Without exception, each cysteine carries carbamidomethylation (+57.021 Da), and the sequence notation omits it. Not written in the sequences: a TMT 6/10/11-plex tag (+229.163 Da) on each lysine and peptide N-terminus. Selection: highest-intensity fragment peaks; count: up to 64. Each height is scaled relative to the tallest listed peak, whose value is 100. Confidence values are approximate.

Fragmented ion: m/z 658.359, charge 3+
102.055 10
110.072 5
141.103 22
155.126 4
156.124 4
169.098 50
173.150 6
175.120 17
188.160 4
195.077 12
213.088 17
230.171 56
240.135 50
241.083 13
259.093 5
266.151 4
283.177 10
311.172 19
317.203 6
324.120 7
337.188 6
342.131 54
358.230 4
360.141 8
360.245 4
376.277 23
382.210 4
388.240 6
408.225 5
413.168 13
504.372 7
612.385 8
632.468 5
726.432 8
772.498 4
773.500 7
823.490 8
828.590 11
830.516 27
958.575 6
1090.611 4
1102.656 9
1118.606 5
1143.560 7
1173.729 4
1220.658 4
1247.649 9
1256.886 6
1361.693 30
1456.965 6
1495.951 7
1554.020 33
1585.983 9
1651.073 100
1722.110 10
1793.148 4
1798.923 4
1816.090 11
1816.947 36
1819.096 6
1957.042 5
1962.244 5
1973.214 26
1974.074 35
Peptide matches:
1. QKDQCENPIQVR (good, 90%)
PTMs: only the fixed ones; Calculated mass: 1972.0566 Da; Backbone bonds with an ion: 7 of 11; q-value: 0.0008; Precursor neutral mass: 1972.055 Da; Residues whose order the peaks leave open: K2-D3, P8-V11
Fragment assignments:
102.055 10 imm(E)
110.072 5 ?
141.103 22 ?
155.126 4 ?
156.124 4 ?
169.098 50 ?
173.150 6 ?
175.120 17 y1
188.160 4 ?
195.077 12 ?
213.088 17 ?
230.171 56 whole tag
240.135 50 ?
241.083 13 ?
259.093 5 ?
266.151 4 ?
283.177 10 ?
311.172 19 ?
317.203 6 ?
324.120 7 ?
337.188 6 ?
342.131 54 ?
358.230 4 b1
360.141 8 ?
360.245 4 ?
376.277 23 ?
382.210 4 ?
388.240 6 ?
408.225 5 ?
413.168 13 ?
504.372 7 ?
612.385 8 y5
632.468 5 ?
726.432 8 y6
772.498 4 ?
773.500 7 ?
823.490 8 ?
828.590 11 ?
830.516 27 b3
958.575 6 b4
1090.611 4 a5
1102.656 9 ?
1118.606 5 b5
1143.560 7 y9
1173.729 4 ?
1220.658 4 ?
1247.649 9 b6
1256.886 6 ?
1361.693 30 b7
1456.965 6 ?
1495.951 7 ?
1554.020 33 ?
1585.983 9 ?
1651.073 100 ?
1722.110 10 ?
1793.148 4 ?
1798.923 4 ?
1816.090 11 ?
1816.947 36 ?
1819.096 6 ?
1957.042 5 ?
1962.244 5 ?
1973.214 26 ?
1974.074 35 ?

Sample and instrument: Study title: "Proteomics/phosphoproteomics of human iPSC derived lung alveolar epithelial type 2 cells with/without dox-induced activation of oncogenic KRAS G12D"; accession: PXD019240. Sample from Homo sapiens. Protease: trypsin. What were the spectra measured on? Q Exactive HF-X. The software merged each recognised isotope cluster into one peak at charge 1.